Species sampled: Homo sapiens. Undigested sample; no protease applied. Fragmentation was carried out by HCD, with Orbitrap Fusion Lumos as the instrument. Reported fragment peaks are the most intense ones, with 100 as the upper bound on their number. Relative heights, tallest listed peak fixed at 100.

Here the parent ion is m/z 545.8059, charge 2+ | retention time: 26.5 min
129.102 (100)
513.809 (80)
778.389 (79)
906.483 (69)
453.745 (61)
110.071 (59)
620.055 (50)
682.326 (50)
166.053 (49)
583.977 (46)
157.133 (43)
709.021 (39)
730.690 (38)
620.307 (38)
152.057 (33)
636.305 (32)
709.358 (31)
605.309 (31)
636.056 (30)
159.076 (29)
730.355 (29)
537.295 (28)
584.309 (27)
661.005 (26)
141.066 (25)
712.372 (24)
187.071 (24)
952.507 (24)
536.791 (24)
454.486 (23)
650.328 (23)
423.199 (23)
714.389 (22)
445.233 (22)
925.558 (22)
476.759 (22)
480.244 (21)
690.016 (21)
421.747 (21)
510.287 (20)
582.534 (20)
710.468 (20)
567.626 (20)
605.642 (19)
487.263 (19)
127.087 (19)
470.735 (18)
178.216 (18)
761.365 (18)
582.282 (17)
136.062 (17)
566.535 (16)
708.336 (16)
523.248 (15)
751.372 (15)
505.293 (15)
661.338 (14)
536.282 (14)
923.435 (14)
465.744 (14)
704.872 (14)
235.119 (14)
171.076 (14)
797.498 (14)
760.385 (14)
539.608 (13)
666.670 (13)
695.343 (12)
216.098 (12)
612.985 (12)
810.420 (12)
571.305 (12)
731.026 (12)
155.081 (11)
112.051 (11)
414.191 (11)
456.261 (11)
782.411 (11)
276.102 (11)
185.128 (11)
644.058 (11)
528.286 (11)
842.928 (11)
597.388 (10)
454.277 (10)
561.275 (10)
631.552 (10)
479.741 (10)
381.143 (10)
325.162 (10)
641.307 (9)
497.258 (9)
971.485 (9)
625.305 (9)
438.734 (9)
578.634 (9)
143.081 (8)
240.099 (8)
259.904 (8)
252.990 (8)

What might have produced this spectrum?
ALKQRISQM[+15.9949]
How sure: confident, 99%
Other contenders: nothing close

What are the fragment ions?
- y1, 166.053
- y3, 381.143
- y5, 650.328
- y6, 778.389
- y7, 906.483
- y7^2+, 453.745
- y8^2+, 510.287
- b2, 185.128
- b5, 597.388
- b6, 710.468
- b7, 797.498
- b8, 925.558
- y2-H2O, 276.102
- y6-CH4SO, 714.389
- y6-H2O, 760.385
- y6-NH3, 761.365
- y7-CH4SO^2+, 421.747
- y7-NH3^2+, 445.233
- b8-H2O^2+, 454.277
- a2, 157.133
- parent-CH4SO^2+, 513.809
- parent-NH3^2+, 537.295

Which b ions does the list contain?
b2, b5, b6, b7 and b8.

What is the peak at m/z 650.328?
The ion observed at m/z 650.328 is y5. It represents the last 5 residues (RISQM), charge 1+.